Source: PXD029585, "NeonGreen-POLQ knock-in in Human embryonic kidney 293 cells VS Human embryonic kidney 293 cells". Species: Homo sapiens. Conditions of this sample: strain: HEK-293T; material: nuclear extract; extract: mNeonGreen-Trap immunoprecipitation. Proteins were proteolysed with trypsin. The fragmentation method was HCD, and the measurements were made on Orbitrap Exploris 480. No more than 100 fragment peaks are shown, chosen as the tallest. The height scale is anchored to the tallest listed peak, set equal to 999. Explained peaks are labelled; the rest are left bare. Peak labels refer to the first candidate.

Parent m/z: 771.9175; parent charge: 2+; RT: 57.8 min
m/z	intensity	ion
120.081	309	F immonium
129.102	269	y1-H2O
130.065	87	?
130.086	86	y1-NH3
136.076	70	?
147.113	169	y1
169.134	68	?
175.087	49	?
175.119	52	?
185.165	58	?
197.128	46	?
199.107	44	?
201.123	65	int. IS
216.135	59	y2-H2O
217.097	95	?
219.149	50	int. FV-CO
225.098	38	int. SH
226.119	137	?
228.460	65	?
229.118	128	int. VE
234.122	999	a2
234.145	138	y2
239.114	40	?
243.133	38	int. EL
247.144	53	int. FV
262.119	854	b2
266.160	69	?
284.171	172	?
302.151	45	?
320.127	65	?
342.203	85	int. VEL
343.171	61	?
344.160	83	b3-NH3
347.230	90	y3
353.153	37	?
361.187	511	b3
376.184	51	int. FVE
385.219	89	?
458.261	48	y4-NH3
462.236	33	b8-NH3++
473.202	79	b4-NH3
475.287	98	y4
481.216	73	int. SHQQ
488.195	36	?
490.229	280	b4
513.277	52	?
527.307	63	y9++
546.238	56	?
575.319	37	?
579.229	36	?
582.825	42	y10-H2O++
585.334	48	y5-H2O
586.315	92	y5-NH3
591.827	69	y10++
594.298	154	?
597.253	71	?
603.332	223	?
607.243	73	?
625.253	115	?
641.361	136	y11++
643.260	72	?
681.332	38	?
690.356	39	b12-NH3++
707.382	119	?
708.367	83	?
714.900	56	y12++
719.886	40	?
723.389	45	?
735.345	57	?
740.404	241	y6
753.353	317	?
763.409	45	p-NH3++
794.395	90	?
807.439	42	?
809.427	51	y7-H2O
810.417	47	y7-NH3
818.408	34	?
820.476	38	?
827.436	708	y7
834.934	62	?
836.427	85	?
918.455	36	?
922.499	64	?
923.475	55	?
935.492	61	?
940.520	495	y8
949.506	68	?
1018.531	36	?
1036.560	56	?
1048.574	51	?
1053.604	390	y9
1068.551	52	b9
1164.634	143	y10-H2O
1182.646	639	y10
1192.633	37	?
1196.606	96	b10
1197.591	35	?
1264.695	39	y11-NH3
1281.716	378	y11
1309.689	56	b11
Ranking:
  NFVELISHQQLSK: 0.99
PTMs: none; Chemical formula: C69H111N19O21; Precursor error: +0.2 ppm; Matched intensity: 69%; Cleavages seen: 11 of 12; From protein: Testis-expressed protein 10 (TEX10, Q9NXF1); Residues: 185-197; Order not fixed by the main ion series: H8-Q9